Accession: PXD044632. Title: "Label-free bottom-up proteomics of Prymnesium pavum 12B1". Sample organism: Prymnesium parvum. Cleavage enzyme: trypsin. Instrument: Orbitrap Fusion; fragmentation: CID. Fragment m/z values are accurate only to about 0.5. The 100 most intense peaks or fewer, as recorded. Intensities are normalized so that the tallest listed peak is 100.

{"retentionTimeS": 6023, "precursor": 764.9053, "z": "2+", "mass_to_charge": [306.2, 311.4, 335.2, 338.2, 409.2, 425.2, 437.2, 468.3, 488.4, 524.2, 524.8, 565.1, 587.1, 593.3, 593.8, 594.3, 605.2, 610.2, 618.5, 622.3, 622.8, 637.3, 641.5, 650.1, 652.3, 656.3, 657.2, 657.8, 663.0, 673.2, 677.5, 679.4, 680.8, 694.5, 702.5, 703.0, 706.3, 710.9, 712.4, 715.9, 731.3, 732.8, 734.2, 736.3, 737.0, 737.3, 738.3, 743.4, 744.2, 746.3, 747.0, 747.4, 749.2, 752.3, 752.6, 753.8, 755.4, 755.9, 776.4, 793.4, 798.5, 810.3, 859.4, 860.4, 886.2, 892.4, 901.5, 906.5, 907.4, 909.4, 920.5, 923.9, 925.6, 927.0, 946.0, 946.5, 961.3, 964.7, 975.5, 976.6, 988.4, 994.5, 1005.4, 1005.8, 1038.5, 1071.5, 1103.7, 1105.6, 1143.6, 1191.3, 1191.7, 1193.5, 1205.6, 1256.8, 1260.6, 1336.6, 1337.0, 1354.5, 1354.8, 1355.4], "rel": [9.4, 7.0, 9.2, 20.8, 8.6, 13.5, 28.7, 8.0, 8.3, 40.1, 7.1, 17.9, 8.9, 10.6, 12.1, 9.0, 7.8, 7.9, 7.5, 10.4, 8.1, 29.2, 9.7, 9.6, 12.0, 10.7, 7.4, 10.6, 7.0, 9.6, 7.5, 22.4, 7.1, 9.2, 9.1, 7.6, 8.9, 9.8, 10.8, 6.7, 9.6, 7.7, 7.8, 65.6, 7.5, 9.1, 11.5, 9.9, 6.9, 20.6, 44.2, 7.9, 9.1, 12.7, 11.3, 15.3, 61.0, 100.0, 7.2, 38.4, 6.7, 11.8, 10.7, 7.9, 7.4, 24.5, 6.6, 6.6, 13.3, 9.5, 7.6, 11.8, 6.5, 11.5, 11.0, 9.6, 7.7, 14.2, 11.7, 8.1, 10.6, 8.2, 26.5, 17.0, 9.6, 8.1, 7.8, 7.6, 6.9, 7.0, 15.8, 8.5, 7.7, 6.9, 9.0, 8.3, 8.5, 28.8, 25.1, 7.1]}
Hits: {"(+27.99)-GEPLVLVNGGQVYR": "strong"}
Mods: formylation on the N-terminus | Matched intensity: 39% | Bond coverage: 11 of 13 | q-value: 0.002 | Protein's organism: Prymnesium parvum | Measured neutral mass: 1527.796 Da | Order taken from the database: G1-E2, P3-L4
Peak labels: y2 +YR (338.2), y3 +V (437.2), y4 +Q (565.1), y5 +G (622.3), y6 +G (679.4), y7 +N (793.4), y8 +V (892.4), y9 +L (1005.4), y12(2+) +PLV (657.8), b4 (425.2), b5 +V (524.2), b6 +L (637.3), b7 +V (736.3), b9 +NG (907.4), b12 +GQV (1191.7), b13 +Y (1354.5), y5-NH3 (605.2), y7-NH3 (776.4), b10-H2O (946.5), b13-H2O (1336.6), precursor-H2O(2+) (755.9)